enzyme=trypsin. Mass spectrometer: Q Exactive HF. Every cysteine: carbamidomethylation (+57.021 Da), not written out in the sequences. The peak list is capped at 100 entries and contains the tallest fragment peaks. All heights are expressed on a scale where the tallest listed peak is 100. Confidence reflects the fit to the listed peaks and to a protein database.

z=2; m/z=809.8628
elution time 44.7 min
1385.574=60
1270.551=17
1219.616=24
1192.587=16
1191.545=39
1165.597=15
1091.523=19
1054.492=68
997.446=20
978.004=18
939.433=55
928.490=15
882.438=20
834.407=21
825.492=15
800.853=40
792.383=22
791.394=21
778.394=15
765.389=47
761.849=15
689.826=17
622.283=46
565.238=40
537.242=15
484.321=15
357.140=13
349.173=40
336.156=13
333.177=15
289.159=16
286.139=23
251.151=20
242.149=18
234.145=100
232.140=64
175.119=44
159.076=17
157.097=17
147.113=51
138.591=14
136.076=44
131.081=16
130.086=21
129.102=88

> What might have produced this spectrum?
PSGDAHGDFLCIDSK, probability 0.99

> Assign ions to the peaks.
147.113 y1
234.145 y2
349.173 y3
622.283 y5
882.438 y7
1054.492 y9
1191.545 y10
357.140 b4
565.238 b6
997.446 b10
1270.551 b12
1385.574 b13
129.102 y1-H2O
130.086 y1-NH3
157.097 a2
537.242 a6
800.853 prec-H2O++

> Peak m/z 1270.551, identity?
The peak at m/z 1270.551 is b12: the first 12 residues (PSGDAHGDFLCI), charge 1+.